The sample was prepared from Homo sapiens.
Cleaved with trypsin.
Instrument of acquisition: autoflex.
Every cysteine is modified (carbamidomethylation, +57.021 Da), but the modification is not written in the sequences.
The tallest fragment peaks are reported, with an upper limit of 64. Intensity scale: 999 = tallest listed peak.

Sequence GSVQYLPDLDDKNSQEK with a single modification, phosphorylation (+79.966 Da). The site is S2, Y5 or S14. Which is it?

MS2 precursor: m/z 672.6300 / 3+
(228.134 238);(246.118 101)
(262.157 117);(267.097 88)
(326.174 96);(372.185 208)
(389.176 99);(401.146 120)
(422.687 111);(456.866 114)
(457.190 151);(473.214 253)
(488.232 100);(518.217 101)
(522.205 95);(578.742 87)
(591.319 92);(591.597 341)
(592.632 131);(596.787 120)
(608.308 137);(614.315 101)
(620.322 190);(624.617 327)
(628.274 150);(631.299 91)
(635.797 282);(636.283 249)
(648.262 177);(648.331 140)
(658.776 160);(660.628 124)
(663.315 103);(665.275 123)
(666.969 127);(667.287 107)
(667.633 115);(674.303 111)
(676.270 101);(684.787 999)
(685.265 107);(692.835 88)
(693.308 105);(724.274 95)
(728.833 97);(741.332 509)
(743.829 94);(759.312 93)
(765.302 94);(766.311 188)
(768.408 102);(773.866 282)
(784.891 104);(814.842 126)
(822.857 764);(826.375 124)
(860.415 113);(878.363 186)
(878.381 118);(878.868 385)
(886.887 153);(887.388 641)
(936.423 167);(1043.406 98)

ion(s): b6 at 648.331, y11^2+ at 684.787 and y12^2+ at 741.332 | fits: S14 | does not fit: Y5. There is a fit between y11^2+ at 684.787, y12^2+ at 741.332 and y13^2+ at 822.857 and S14, and none between y11^2+ at 684.787, y12^2+ at 741.332 and y13^2+ at 822.857 and S2. The position is S14, as in GSVQYLPDLDDKNS(+79.97)QEK.

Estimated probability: 0.99
Identified fragments:
228.13: int VQ
372.19: b4
473.21: y8-H3PO4^2+
518.22: b5-NH3
522.21: y8^2+
578.74: y9^2+
591.60: y14^3+
624.62: y15^3+
631.30: b6-NH3
635.80: y11-H3PO4^2+
648.33: b6
666.97: precursor-NH3^3+
676.27: y11-NH3^2+
684.79: y11^2+
685.27: y5
741.33: y12^2+
773.87: y13-H3PO4^2+
822.86: y13^2+
860.42: b8
878.38: y14-NH3^2+
886.89: y14^2+
936.42: y15^2+
1043.41: y8